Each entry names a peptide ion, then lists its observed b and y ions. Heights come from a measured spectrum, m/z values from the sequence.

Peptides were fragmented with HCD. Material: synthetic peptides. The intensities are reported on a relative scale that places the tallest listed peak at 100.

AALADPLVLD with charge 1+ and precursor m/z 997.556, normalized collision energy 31
143.0815=5.0 = b2
247.1288=6.0 = y2
256.1656=42.0 = b3
327.2027=21.0 = b4
346.1973=16.0 = y3
442.2296=59.0 = b5
539.2824=22.0 = b6
556.3341=100.0 = y5
652.3665=75.0 = b7
751.4349=87.0 = b8
864.5189=14.0 = b9

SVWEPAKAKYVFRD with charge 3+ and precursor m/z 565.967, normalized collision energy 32
134.0448=4.0 = y1
187.1077=13.0 = b2
373.1870=3.0 = b3
437.2143=5.0 = y3
499.2769=2.0 = b9^2
502.2296=1.0 = b4
513.7902=5.0 = y8^2
536.2827=7.0 = y4
549.3087=3.0 = y9^2
597.8351=100.0 = y10^2
662.3564=14.0 = y11^2
699.3461=12.0 = y5
755.3961=48.0 = y12^2
827.4410=6.0 = y6
898.4781=10.0 = y7
1026.5731=3.0 = y8
1097.6102=1.0 = y9
1194.6630=10.0 = y10

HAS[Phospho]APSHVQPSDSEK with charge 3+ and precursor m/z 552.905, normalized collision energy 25
147.1128=22.0 = y1
209.1033=32.0 = b2
363.1874=34.0 = y3
376.1017=8.0 = b3
384.6449=77.0 = b7^2
434.1791=54.0 = b8^2
445.2167=8.0 = y8^2
447.1388=4.0 = b4
478.2144=4.0 = y4
498.2084=100.0 = b9^2
513.7462=10.0 = y9^2
605.7886=16.0 = y11^2
641.3071=26.0 = y12^2
647.7642=40.0 = b12^2
662.2991=100.0 = y6
724.8063=15.0 = y13^2
755.8016=22.0 = b14^2
768.2825=16.0 = b7
790.3577=41.0 = y7
867.3509=5.0 = b8
889.4261=27.0 = y8
995.4095=8.0 = b9

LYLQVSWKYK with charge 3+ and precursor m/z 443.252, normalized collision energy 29
147.1128=29.0 = y1
277.1547=56.0 = b2
310.1761=22.0 = y2
356.1949=5.0 = y5^2
438.2711=17.0 = y3
518.2973=5.0 = b4
526.3004=44.0 = y8^2
607.8320=22.0 = y9^2
624.3504=18.0 = y4
711.3824=69.0 = y5
810.4509=100.0 = y6
938.5094=48.0 = y7

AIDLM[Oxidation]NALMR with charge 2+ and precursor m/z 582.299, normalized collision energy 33
175.1190=21.0 = y1
185.1284=33.0 = b2
300.1554=51.0 = b3
306.1594=16.0 = y2
413.2395=4.0 = b4
419.2435=19.0 = y3
432.7251=10.0 = y7^2
490.2806=14.0 = y4
604.3235=51.0 = y5
674.3178=4.0 = b6
745.3549=3.0 = b7
751.3589=51.0 = y6
864.4430=25.0 = y7
979.4700=100.0 = y8

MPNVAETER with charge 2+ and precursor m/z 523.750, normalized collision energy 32
175.1190=14.0 = y1
229.1005=10.0 = b2
304.1616=3.0 = y2
343.1435=21.0 = b3
405.2092=17.0 = y3
442.2119=7.0 = b4
458.2302=81.0 = y8^2
534.2518=29.0 = y4
605.2889=100.0 = y5
704.3574=50.0 = y6
818.4003=86.0 = y7
915.4531=56.0 = y8

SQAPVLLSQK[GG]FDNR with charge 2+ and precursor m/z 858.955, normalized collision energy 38
175.1190=15.0 = y1
216.0979=85.0 = b2
287.1350=24.0 = b3
289.1619=79.0 = y2
384.1878=3.0 = b4
404.1888=8.0 = y3
483.2562=5.0 = b5
551.2573=14.0 = y4
793.3951=21.0 = y5
921.4537=20.0 = y6
1008.4857=100.0 = y7
1121.5698=78.0 = y8
1234.6538=63.0 = y9
1333.7223=20.0 = y10
1430.7750=58.0 = y11
1501.8121=14.0 = y12

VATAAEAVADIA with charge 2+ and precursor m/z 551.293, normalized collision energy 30
171.1128=5.0 = b2
318.1660=13.0 = y3
343.1976=5.0 = b4
389.2031=6.0 = y4
414.2347=1.0 = b5
488.2715=4.0 = y5
543.2773=1.0 = b6
614.3144=55.0 = b7
713.3828=71.0 = b8
784.4199=100.0 = b9
1012.5309=8.0 = b11

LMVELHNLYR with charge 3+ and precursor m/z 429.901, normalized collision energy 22
175.1190=1.0 = y1
245.1318=11.0 = b2
338.1823=1.0 = y2
351.6877=6.0 = y5^2
408.2298=13.0 = y6^2
451.2664=2.0 = y3
472.7511=11.0 = y7^2
522.2853=100.0 = y8^2
565.3093=6.0 = y4
587.8055=39.0 = y9^2
702.3682=4.0 = y5
815.4523=3.0 = y6
944.4948=2.0 = y7

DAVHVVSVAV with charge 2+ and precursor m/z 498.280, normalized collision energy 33
118.0863=91.0 = y1
187.0713=3.0 = b2
189.1234=69.0 = y2
354.6874=3.0 = b7^2
423.1987=82.0 = b4
522.2671=100.0 = b5
621.3355=66.0 = b6
708.3675=65.0 = b7
807.4359=15.0 = b8
878.4730=15.0 = b9